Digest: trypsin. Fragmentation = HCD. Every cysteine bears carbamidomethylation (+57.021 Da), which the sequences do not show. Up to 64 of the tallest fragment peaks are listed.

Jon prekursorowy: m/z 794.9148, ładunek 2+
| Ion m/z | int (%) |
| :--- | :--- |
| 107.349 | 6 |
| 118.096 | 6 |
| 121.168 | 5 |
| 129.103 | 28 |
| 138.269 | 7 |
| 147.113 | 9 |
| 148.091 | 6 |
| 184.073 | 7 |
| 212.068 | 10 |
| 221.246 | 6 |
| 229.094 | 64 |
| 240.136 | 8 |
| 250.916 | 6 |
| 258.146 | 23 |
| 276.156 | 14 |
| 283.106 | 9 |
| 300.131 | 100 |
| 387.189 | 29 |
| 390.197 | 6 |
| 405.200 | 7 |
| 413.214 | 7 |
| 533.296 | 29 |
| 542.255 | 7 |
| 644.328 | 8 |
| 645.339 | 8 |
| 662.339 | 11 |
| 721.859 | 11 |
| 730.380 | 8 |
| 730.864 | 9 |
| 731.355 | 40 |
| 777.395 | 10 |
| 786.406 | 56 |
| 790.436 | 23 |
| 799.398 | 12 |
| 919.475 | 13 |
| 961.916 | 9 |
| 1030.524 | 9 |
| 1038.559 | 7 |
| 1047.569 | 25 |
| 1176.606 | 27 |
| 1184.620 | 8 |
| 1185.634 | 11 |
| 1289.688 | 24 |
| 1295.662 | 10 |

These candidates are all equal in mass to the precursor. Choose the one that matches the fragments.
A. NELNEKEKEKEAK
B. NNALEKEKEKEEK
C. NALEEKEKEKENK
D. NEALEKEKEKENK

Best fit: B
For the b and y ions, the match counts are 2 for A, 17 for B, 3 for C and 3 for D.

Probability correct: 0.99
Peaks accounted for:
* 300.131 = b(3)
* 229.094 = b(2)
* 786.406 = precursor-NH3 2+
* 387.189 = y(3)-H2O
* 533.296 = y(4)
* 129.103 = y(1)-H2O
* 1176.606 = y(9)
* 1047.569 = y(8)
* 1289.688 = y(10)
* 790.436 = y(6)
* 258.146 = y(2)-H2O
* 276.156 = y(2)
* 919.475 = y(7)
* 799.398 = b(7)
* 662.339 = y(5)
* 721.859 = b(12) 2+
* 1185.634 = b(10) isotope
* 212.068 = b(2)-NH3
* 1295.662 = b(11)-H2O
* 283.106 = b(3)-NH3
* 147.113 = y(1)
* 1184.620 = b(10)
* 644.328 = y(5)-H2O
* 542.255 = b(5)
* 405.200 = y(3)
* 413.214 = b(4)